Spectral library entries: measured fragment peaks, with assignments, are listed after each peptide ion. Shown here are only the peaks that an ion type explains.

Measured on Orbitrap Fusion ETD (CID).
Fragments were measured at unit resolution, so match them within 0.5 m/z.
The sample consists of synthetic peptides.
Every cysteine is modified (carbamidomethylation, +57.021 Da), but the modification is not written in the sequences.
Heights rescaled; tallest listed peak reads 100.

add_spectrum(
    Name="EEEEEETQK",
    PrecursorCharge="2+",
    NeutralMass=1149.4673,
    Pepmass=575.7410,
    mzs=[241.1,259.1,275.2,370.1,376.2,388.2,437.7,446.9,499.2,500.1,505.3,506.3,566.6,617.3,628.2,634.3,635.3,745.4,757.2,763.4,764.3,858.3,892.5,893.5,986.4],
    intensities=[28,24,7,31,38,13,18,22,36,6,66,11,100,7,27,66,18,7,17,33,11,12,16,6,6],
    ann=["b2-18","b2","y2","b3-18","y3","b3","y7-18^2+","y7^2+","b4-18","b4-18 M+1","y4","y4 M+1","precursor-18^2+","y5-17","b5-18","y5","y5 M+1","y6-18","b6-18","y6","y6 M+1","b7-18","y7","y7 M+1","b8-18"]
)
How sure: 99%

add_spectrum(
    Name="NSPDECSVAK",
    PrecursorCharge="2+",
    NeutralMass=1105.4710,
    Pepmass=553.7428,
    mzs=[174.0,202.1,218.2,404.3,453.4,496.9,544.7,564.3,808.4,809.4,905.4,906.4],
    intensities=[5,12,2,1,100,10,40,4,2,1,65,23],
    ann=["a2","b2","y2","y4","y8^2+","y9^2+","precursor-18^2+","y5","y7","y7 M+1","y8","y8 M+1"]
)
How sure: 99%

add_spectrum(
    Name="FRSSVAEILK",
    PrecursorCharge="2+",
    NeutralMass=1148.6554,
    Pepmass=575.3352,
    mzs=[260.3,287.1,304.2,373.3,648.4,777.4,778.4,846.5,847.6,862.5,890.5,891.5,975.6,1002.6,1003.6,1004.6],
    intensities=[20,6,6,21,9,85,26,16,5,7,100,38,9,6,91,37],
    ann=["y2","b2-17","b2","y3","b6","b7","b7 M+1","y8","y8 M+1","a8","b8","b8 M+1","a9","y9","b9","b9 M+1"]
)
How sure: 99%

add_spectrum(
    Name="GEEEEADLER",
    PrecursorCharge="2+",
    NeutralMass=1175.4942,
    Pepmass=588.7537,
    mzs=[304.2,417.3,445.2,486.9,495.9,532.3,533.3,556.3,560.5,574.2,579.6,603.3,604.3,645.3,732.4,733.4,760.4,861.4,873.4,990.4,991.5,1002.4],
    intensities=[16,12,11,12,24,30,6,13,28,19,100,35,8,11,27,8,7,24,10,12,7,14],
    ann=["y2","y3","b4","y8-18^2+","y8^2+","y4","y4 M+1","b5-18","y9^2+","b5","precursor-18^2+","y5","y5 M+1","b6","y6","y6 M+1","b7","y7","b8","y8","y8 M+1","b9"]
)
How sure: 99%

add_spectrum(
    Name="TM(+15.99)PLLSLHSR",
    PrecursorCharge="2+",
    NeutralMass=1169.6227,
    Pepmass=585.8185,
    mzs=[249.1,399.2,459.2,462.0,512.4,572.4,576.6,599.4,600.4,712.4,713.5,909.5,922.6,923.5],
    intensities=[18,5,6,39,5,7,32,16,4,13,4,3,100,35],
    ann=["b2","y3","b4","y8^2+","y4","b5","precursor-18^2+","y5","y5 M+1","y6","y6 M+1","b8","y8","y8 M+1"]
)
How sure: 99%